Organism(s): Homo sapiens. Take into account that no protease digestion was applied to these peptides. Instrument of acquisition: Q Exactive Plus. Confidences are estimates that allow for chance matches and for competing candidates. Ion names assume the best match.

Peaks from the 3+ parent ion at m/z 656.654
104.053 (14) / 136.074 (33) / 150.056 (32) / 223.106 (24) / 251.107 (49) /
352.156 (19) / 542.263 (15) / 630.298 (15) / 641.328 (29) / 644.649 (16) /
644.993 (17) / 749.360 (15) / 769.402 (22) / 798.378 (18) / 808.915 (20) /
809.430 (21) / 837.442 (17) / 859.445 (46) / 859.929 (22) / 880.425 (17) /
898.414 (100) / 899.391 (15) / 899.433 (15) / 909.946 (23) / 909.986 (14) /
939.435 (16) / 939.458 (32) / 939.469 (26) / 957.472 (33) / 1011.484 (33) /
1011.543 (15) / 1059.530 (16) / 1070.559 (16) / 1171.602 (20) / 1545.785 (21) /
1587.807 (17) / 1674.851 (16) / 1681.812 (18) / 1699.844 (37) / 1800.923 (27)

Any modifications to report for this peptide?
No reportable modification.

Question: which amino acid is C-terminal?
Methionine, written M.

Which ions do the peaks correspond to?
imm M 104.053, imm Y 136.074, y1 150.056, a2 223.106, b2 251.107, y3 352.156, b4 542.263, b5 641.328, b6 769.402, b14 2+ 808.915, b15 2+ 859.445, y8 898.414, b16 2+ 909.946, b8-H2O 939.458, b8 957.472, y9 1011.484, b9 1070.559, b10 1171.602, b13 1545.785, b15-H2O 1699.844, b16-H2O 1800.923

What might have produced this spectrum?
{"YSYKVQSTITSRMATTM": 0.99}